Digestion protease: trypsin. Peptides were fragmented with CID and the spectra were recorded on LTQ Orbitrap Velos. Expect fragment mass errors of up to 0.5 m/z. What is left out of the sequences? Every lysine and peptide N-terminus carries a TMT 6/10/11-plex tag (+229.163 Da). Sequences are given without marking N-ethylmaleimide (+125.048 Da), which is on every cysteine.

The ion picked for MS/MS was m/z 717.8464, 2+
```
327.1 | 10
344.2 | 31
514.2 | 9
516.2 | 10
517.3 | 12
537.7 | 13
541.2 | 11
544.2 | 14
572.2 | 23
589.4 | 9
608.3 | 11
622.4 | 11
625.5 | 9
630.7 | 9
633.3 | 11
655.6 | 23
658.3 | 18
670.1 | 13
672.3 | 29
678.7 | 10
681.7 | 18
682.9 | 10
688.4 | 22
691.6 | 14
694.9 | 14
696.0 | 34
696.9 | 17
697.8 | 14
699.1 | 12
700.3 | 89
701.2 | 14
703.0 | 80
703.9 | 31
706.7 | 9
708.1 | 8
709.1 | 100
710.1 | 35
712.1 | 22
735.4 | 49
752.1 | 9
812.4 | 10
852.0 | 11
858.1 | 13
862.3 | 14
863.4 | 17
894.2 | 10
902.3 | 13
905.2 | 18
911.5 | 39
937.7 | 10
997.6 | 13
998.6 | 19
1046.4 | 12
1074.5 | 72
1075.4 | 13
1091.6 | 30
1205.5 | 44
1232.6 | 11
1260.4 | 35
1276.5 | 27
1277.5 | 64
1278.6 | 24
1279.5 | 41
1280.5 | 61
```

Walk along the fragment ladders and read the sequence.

At charge 2+, a precursor m/z of 717.8464 gives a neutral mass of 1433.678 Da.

From a start of water plus a proton (19.018), the y ions read from the C-terminal end:
y? 735.4: +716.4 = a gap, not read here
y? 863.4: +128.0 = Q
y? 1091.6: +228.2 = C(+125.05)
Gap from the last y ion to MH+: 343.1 = N with the terminal +229.16

The b ions, taken from the N-terminus, build up from a proton (1.007):
b1 344.2: +343.2 = N with the terminal +229.16
b2 572.2: +228.0 = C(+125.05)
b3 700.3: +128.1 = Q
b5 911.5: +211.2 = maybe N + P; order not shown
b6 1074.5: +163.0 = Y
b7 1260.4: +185.9 = W
From the final b ion to the whole peptide (MH+ minus water): 156.3 = R

Result: NCQ[211.2 Da]YWR, incomplete where a mass is shown.

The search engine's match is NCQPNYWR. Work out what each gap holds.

- PN: calculated 211.096, observed 211.2
Calculated mass 1433.671 Da; observed 1433.678 Da.

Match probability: 99%
Peak labels:
m/z 344.2: b1
m/z 544.2: a2
m/z 572.2: b2
m/z 672.3: a3
m/z 700.3: b3
m/z 701.2: b3 isotope
m/z 709.1: prec-H2O++
m/z 735.4: y5
m/z 863.4: y6
m/z 911.5: b5
m/z 1074.5: b6
m/z 1075.4: b6 isotope
m/z 1091.6: y7
m/z 1260.4: b7